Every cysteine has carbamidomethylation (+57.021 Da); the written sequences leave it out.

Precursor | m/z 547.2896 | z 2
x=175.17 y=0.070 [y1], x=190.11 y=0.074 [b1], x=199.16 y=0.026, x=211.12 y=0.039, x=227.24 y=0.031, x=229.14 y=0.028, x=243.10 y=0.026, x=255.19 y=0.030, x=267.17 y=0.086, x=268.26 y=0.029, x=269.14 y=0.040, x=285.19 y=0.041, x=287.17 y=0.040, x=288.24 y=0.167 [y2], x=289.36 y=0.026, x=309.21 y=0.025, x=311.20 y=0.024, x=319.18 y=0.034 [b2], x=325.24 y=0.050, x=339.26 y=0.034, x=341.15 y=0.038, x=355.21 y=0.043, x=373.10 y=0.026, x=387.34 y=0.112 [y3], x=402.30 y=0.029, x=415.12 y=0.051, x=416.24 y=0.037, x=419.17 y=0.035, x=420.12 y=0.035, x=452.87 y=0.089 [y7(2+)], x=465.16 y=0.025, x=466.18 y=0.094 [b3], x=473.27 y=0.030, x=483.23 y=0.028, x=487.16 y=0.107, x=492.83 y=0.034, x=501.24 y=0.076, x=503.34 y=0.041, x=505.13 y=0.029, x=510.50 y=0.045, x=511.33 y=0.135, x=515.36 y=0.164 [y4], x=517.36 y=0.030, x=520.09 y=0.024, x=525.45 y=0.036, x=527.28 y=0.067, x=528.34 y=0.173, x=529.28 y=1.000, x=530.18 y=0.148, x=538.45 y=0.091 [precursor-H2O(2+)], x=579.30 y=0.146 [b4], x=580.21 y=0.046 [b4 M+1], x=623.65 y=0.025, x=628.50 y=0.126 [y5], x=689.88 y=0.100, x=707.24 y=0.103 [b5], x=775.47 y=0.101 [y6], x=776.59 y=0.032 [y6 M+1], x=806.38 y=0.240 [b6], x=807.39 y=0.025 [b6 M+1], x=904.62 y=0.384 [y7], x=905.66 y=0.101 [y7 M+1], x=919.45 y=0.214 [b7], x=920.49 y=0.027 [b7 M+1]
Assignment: [Acetyl]-M[Oxidation]EFLQVLR, probability 99%
Modified residues: acetylation on the N-terminus and oxidation on M1
Elemental formula: C49H80N12O14S
Share of listed intensity explained: 45%
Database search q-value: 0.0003
Residues the ladder does not order: none

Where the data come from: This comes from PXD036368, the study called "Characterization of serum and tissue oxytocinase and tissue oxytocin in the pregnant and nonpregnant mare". Sample from Equus caballus. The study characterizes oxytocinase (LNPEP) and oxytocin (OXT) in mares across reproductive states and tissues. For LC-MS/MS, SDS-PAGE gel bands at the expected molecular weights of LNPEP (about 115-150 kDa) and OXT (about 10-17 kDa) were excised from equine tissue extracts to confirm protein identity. The proteins had been digested by trypsin. MS used: Orbitrap Fusion. Low-resolution MS/MS; allow 0.5 m/z on fragment masses.